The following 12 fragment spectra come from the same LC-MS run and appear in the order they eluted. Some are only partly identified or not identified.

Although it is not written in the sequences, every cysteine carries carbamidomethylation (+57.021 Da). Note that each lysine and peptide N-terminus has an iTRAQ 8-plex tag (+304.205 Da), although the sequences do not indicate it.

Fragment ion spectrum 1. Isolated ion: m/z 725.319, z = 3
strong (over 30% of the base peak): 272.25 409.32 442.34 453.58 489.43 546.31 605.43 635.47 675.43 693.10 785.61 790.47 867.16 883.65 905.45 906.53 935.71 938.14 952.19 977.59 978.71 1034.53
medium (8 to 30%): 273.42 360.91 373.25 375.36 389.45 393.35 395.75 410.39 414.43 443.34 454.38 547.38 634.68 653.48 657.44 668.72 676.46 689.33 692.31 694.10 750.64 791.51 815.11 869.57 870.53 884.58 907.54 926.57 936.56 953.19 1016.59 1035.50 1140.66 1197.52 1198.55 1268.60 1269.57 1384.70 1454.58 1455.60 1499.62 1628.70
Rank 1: HYN(deam)GEAYEDDEHHPR (confidence 0.95)
Molecular formula: C86[13C]7H128N27[15N]O33
Fragment ions: {"272.25": "y2+", "360.91": "b3++", "389.45": "b4++", "395.75": "y6++", "409.32": "y3+", "410.39": "y3+ M+1", "414.43": "a1+", "442.34": "b1+", "443.34": "b1+ M+1", "453.58": "y7++", "489.43": "b6++", "546.31": "y4+", "547.38": "y4+ M+1", "605.43": "b2+", "657.44": "y5-H2O+", "675.43": "y5+", "693.10": "b9++", "750.64": "b10++", "785.61": "y13++", "790.47": "y6+", "791.51": "y6+ M+1", "815.11": "b11++", "867.16": "y14++", "883.65": "b12++", "905.45": "y7+", "952.19": "b13++", "977.59": "b6+", "978.71": "b6+ M+1", "1034.53": "y8+", "1035.50": "y8+ M+1", "1140.66": "b7+", "1197.52": "y9+", "1198.55": "y9+ M+1", "1268.60": "y10+", "1269.57": "b8+", "1384.70": "b9+", "1454.58": "y12+", "1455.60": "y12+ M+1", "1499.62": "b10+", "1628.70": "b11+"}

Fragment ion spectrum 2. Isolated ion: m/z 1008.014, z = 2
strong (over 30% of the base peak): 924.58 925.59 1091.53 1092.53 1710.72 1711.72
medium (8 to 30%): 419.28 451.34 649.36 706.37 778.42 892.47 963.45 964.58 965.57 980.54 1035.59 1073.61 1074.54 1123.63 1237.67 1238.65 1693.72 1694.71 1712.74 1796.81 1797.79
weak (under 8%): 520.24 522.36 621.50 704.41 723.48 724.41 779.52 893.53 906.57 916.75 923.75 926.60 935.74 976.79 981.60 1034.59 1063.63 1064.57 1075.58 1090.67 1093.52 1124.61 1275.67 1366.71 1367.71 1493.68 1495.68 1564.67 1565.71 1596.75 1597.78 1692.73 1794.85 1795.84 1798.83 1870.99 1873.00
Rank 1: NTEENAQPSW(diox)AK (confidence 0.90)
Molecular formula: C72[13C]14H135N23[15N]2O30
Fragment ions: {"419.28": "b1+", "451.34": "y1+", "520.24": "b2+", "522.36": "y2+", "621.50": "a3+", "649.36": "b3+", "723.48": "y3-NH3+", "724.41": "y3-NH3+ M+1", "778.42": "b4+", "779.52": "b4+ M+1", "892.47": "b5+", "893.53": "b5+ M+1", "906.57": "y5-H2O+", "924.58": "y5+", "925.59": "y5+ M+1", "963.45": "b6+", "964.58": "b6+ M+1", "1034.59": "y6-H2O+", "1035.59": "y6-NH3+", "1063.63": "a7+", "1073.61": "b7-H2O+", "1074.54": "b7-NH3+", "1075.58": "b7-NH3+ M+1", "1091.53": "b7+", "1092.53": "b7+ M+1", "1123.63": "y7+", "1124.61": "y7+ M+1", "1237.67": "y8+", "1238.65": "y8+ M+1", "1275.67": "b9+", "1366.71": "y9+", "1367.71": "y9+ M+1", "1493.68": "b10+", "1495.68": "y10+", "1564.67": "b11+", "1565.71": "b11+ M+1", "1596.75": "y11+", "1597.78": "y11+ M+1"}

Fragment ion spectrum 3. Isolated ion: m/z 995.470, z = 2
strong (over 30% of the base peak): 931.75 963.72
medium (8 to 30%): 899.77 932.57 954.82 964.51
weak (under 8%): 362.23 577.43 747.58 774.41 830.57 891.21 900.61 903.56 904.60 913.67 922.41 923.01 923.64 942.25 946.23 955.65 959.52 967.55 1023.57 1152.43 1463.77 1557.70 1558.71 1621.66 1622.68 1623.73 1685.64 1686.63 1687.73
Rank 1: GTGGGLM(diox)EEM(ox)NAMLAR (confidence 0.15) or GTGGGLM(diox)EEMNAM(ox)LAR (confidence 0.15) or GTGGGLMEEM(diox)NAM(ox)LAR (confidence 0.10) or something else (confidence 0.60)
Fragment ions under the best match: {"362.23": "b1+"}

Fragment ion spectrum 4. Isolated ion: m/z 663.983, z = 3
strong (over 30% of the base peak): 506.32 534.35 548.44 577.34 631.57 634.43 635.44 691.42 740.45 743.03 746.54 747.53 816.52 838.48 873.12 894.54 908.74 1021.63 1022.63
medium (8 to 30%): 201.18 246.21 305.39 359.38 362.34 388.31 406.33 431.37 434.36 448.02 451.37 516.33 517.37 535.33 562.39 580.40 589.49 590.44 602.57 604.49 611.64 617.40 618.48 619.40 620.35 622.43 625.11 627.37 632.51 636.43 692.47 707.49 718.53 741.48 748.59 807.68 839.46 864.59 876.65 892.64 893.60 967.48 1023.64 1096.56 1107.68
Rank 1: GTGGGLM(diox)EEMNAM(ox)LAR (confidence 0.65) or GTGGGLMEEM(diox)NAM(ox)LAR (confidence 0.25)
Fragment ions under the best match: {"246.21": "y2+", "359.38": "y3+", "362.34": "b1+", "506.32": "y4+", "577.34": "y5+ or b4+", "622.43": "y10++", "634.43": "b5+", "691.42": "y6+", "692.47": "y6+ M+1", "707.49": "y12++ or b11++", "743.03": "b12++", "747.53": "b6+", "748.59": "b6+ M+1", "816.52": "b13++", "873.12": "b14++", "908.74": "b15++"}

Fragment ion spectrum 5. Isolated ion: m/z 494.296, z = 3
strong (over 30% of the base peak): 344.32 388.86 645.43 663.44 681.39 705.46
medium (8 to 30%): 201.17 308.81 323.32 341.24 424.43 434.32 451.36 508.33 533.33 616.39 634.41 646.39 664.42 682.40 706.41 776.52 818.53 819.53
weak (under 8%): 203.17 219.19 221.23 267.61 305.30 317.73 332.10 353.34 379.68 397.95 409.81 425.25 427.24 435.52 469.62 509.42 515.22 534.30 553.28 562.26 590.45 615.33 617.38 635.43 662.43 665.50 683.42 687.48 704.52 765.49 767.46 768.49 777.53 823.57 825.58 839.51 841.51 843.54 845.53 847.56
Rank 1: EVTAIET(-h2o)K (confidence 0.85) or something else (confidence 0.15)
Molecular formula: C52[13C]14H113N15[15N]2O20
Fragment ions: {"344.32": "b4-H2O++", "388.86": "y4++", "409.81": "b5++", "424.43": "y5++", "434.32": "b1+", "451.36": "y1+", "533.33": "b2+", "616.39": "b3-H2O+", "617.38": "b3-H2O+ M+1", "634.41": "b3+", "635.43": "b3+ M+1", "645.43": "y3-H2O+", "663.44": "y3+", "664.42": "y3+ M+1", "687.48": "b4-H2O+", "705.46": "b4+", "706.41": "b4+ M+1", "776.52": "y4+", "777.53": "y4+ M+1", "818.53": "b5+", "819.53": "b5+ M+1", "847.56": "y5+"}

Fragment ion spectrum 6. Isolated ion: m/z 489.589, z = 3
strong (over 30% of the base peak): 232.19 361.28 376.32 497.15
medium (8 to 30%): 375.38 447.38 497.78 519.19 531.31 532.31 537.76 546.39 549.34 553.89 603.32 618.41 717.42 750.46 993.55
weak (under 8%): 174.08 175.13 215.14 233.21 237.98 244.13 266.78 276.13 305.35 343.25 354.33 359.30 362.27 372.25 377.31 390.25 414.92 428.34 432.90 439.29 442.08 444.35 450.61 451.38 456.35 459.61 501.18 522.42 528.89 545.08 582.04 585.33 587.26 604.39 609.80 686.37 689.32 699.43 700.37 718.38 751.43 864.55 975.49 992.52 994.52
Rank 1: AVGW(diox)NELEGR (confidence 0.90)
Molecular formula: C56[13C]7H99N18[15N]O21
Fragment ions: {"215.14": "y2-NH3+", "232.19": "y2+", "343.25": "y3-H2O+", "359.30": "y6++", "361.28": "y3+", "362.27": "y3+ M+1", "376.32": "b1+", "377.31": "b1+ M+1", "432.90": "b5++", "447.38": "a2+", "456.35": "y4-H2O+", "497.15": "b6++ or y8++", "532.31": "b3+", "546.39": "y9++", "553.89": "b7++", "585.33": "y5-H2O+", "603.32": "y5+", "604.39": "y5+ M+1", "618.41": "b8++", "699.43": "y6-H2O+", "717.42": "y6+", "718.38": "y6+ M+1", "750.46": "b4+", "751.43": "b4+ M+1", "864.55": "b5+", "992.52": "y8+", "993.55": "b6+", "994.52": "b6+ M+1"}

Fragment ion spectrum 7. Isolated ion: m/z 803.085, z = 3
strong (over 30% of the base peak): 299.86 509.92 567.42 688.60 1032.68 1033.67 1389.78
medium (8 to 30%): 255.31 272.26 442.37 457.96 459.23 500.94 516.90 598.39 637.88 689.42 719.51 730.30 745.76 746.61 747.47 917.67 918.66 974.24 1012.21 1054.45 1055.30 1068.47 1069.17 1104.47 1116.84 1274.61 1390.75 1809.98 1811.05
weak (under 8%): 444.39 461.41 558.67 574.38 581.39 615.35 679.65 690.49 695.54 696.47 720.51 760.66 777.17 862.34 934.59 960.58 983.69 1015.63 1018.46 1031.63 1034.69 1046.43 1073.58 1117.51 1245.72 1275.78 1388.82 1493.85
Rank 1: RLTLEDLEDSW(diox)DRGIPR (confidence 0.90)
Molecular formula: C96[13C]7H167N30[15N]O35
Fragment ions: {"255.31": "y2-NH3+", "272.26": "y2+", "299.86": "y5++", "442.37": "y4+", "459.23": "b5++ or y11+++", "461.41": "b1+", "500.94": "y8-H2O++", "509.92": "y8++", "516.90": "b6++", "567.42": "y9++", "574.38": "b2+", "581.39": "y5-NH3+", "598.39": "y5+", "637.88": "b8++", "688.60": "y11++", "730.30": "b10-H2O++ or b10-NH3++", "760.66": "a4+", "917.67": "b5+ or y15++", "974.24": "y16++", "983.69": "b13++", "1012.21": "b14++", "1015.63": "b6-NH3+", "1018.46": "y8+", "1032.68": "b6+", "1033.67": "b6+ M+1", "1068.47": "b15++", "1245.72": "y10-NH3+", "1389.78": "b9+", "1390.75": "b9+ M+1", "1809.98": "b12+", "1811.05": "b12+ M+1"}

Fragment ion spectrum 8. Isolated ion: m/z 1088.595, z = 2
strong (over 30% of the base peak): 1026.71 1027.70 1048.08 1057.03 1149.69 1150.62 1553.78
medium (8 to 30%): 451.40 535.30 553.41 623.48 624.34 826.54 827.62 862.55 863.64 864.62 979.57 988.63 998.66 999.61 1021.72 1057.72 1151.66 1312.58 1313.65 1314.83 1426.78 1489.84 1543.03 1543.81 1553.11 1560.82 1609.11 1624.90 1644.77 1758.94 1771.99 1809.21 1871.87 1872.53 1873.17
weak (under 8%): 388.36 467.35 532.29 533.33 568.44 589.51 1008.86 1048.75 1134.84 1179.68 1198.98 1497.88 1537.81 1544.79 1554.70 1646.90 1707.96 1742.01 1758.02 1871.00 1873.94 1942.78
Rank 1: NLTSSGNKSVLM(diox)ER (confidence 0.35) or something else (confidence 0.65)
Fragment ions: {"467.35": "y3+", "532.29": "b2+", "1312.58": "y8+", "1497.88": "b9+", "1644.77": "y12+", "1758.02": "y13+", "1873.17": "b12+"}

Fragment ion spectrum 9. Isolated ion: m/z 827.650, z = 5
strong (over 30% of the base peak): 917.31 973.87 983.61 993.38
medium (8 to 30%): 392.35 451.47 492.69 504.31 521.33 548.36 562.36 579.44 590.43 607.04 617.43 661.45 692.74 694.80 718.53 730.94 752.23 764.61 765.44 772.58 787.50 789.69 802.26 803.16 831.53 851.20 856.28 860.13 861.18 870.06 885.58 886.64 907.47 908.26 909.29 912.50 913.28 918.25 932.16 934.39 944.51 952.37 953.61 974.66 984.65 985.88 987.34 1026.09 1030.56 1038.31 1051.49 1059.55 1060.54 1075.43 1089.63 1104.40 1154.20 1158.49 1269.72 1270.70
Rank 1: SCEQSM(diox)VEQLDKLLNDTSKPVGLLLSER (confidence 0.85) or something else (confidence 0.15)
Molecular formula: C155[13C]21H301N46[15N]3O59S2
Fragment ions: {"392.35": "b1+", "504.31": "y4+", "617.43": "y5+", "787.50": "y7+", "886.64": "y8+", "917.31": "y14++", "973.87": "y15++", "983.61": "y9+", "984.65": "y9+ M+1", "993.38": "y21+++", "1059.55": "b6+", "1060.54": "b6+ M+1", "1158.49": "b7+"}

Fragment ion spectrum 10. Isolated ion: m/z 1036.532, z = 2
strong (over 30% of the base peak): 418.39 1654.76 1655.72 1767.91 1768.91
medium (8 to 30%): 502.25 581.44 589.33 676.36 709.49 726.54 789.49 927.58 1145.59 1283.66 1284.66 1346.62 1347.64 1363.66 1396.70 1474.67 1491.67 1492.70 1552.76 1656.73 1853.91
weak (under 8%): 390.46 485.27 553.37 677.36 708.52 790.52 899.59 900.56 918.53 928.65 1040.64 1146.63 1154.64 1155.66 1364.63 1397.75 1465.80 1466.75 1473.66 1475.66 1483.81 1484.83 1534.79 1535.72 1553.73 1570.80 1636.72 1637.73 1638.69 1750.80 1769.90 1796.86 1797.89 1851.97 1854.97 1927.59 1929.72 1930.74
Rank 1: IYQW(diox)INELSSPETR (confidence 0.90)
Molecular formula: C85[13C]7H142N23[15N]O30
Fragment ions: {"390.46": "a1+", "418.39": "b1+", "485.27": "y4-NH3+", "502.25": "y4+", "553.37": "a2+", "581.44": "b2+", "589.33": "y5+", "676.36": "y6+", "677.36": "y6+ M+1", "709.49": "b3+", "789.49": "y7+", "790.52": "y7+ M+1", "899.59": "a4+", "918.53": "y8+", "927.58": "b4+", "928.65": "b4+ M+1", "1040.64": "b5+", "1145.59": "y10+", "1146.63": "y10+ M+1", "1154.64": "b6+", "1155.66": "b6+ M+1", "1283.66": "b7+", "1284.66": "b7+ M+1", "1346.62": "y11-NH3+", "1347.64": "y11-NH3+ M+1", "1363.66": "y11+", "1364.63": "y11+ M+1", "1396.70": "b8+", "1397.75": "b8+ M+1", "1465.80": "b9-H2O+", "1473.66": "y12-H2O+", "1474.67": "y12-NH3+", "1475.66": "y12-NH3+ M+1", "1483.81": "b9+", "1484.83": "b9+ M+1", "1491.67": "y12+", "1492.70": "y12+ M+1", "1552.76": "b10-H2O+", "1570.80": "b10+", "1636.72": "y13-H2O+", "1637.73": "y13-NH3+", "1638.69": "y13-NH3+ M+1", "1654.76": "y13+", "1655.72": "y13+ M+1", "1796.86": "b12+", "1797.89": "b12+ M+1"}

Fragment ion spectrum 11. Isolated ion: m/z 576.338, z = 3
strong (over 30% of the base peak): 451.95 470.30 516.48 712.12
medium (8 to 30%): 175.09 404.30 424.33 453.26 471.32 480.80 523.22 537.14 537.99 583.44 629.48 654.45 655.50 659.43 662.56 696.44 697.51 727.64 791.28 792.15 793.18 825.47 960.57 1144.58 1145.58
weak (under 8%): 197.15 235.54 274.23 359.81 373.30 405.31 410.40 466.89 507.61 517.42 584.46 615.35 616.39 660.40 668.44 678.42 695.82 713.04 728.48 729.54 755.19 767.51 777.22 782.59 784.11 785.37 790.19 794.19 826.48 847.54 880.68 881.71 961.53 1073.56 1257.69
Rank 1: VYEELLAIPVVR plus a sodium ion in place of a proton (+21.982 Da), site not determined (confidence 0.90)
Fragment ions: {"175.09": "y1+", "274.23": "y2+", "373.30": "y3+", "404.30": "b1+", "405.31": "b1+ M+1", "424.33": "b4++", "453.26": "y4-NH3+", "470.30": "y4+", "471.32": "y4+ M+1", "480.80": "b5++", "516.48": "y9++", "537.14": "b6++", "583.44": "y5+", "584.46": "y5+ M+1", "629.48": "b8++", "654.45": "y6+", "655.50": "y6+ M+1", "662.56": "y11++", "668.44": "a3+", "696.44": "b3+", "697.51": "b3+ M+1", "727.64": "b10++", "767.51": "y7+", "847.54": "b4+", "880.68": "y8+", "881.71": "y8+ M+1", "960.57": "b5+", "961.53": "b5+ M+1", "1073.56": "b6+", "1144.58": "b7+", "1145.58": "b7+ M+1", "1257.69": "b8+"}

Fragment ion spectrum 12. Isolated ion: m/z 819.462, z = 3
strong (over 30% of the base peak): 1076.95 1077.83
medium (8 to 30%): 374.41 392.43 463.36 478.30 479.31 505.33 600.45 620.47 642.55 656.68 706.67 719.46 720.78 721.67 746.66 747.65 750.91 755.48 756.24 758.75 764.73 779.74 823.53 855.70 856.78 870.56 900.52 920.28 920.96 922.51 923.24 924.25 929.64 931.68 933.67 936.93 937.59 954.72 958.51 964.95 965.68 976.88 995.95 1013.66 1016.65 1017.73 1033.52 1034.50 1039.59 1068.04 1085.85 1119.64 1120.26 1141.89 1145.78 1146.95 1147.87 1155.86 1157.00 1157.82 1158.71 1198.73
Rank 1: unidentified

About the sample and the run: The sample was obtained from Rattus rattus. Sample details: material: INS-1E insulinoma cells; strain: INS-1E. The proteins underwent trypsin digestion. Instrument used: LTQ Orbitrap Velos. Fragmentation used: CID. The fragment scans are low resolution (about ±0.5 m/z).